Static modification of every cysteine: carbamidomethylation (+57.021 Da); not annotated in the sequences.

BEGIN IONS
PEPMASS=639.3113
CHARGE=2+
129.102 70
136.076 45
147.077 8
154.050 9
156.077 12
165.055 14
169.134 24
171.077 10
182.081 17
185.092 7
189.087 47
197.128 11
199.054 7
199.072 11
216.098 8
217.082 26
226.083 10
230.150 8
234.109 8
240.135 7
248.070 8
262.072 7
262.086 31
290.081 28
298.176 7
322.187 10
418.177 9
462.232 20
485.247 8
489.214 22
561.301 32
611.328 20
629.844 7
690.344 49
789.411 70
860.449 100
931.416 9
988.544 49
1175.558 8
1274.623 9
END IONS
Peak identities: 262.086 (a2+), 290.081 (b2+), 418.177 (b3+), 462.232 (y4+), 489.214 (b4+), 561.301 (y5+), 690.344 (y6+), 789.411 (y7+), 860.449 (y8+), 988.544 (y9+)
Rank 1: CEKAVEVGRET
Probability: 0.99
Precursor mass error: -0.1 ppm; Bonds covered: 6 of 10; Protein match: Stress-induced-phosphoprotein 1 (sti-1, O16259); Residues: 62-72; Observed mass: 1276.608 Da; Order not fixed by the main ion series: C1-E2, G8-T11

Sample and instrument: The biological material was derived from Caenorhabditis elegans. Enzyme: chymotrypsin.